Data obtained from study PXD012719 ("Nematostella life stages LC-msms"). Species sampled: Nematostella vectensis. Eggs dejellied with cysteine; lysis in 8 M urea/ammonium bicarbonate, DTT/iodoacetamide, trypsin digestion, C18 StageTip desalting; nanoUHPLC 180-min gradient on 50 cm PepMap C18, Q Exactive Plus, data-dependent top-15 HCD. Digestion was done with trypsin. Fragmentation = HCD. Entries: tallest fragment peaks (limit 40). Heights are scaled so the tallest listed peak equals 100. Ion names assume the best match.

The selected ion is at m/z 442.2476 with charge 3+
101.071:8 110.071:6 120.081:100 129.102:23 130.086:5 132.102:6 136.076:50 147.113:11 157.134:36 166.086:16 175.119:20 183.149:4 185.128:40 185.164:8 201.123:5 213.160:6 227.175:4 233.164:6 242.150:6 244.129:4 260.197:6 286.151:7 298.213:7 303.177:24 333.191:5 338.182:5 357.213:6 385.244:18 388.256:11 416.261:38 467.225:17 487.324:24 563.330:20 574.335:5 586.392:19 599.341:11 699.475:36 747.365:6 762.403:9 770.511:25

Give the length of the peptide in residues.
Number of residues: 10.

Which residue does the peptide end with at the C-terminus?
Arginine, written R.

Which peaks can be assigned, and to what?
{"175.119": "y1 +R", "303.177": "y2 +Q", "416.261": "y3 +I", "563.330": "y4 +F", "599.341": "b5", "762.403": "b6 +Y", "286.151": "y2-17", "227.175": "LI internal", "242.150": "IQ internal", "101.071": "Imm-Q", "120.081": "Imm-F", "136.076": "Imm-Y"}

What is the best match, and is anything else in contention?
KLIEDYFIQR (firm, 99%)

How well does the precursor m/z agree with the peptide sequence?
Using the theoretical m/z of 442.2468, one obtains an error of +1.7 ppm.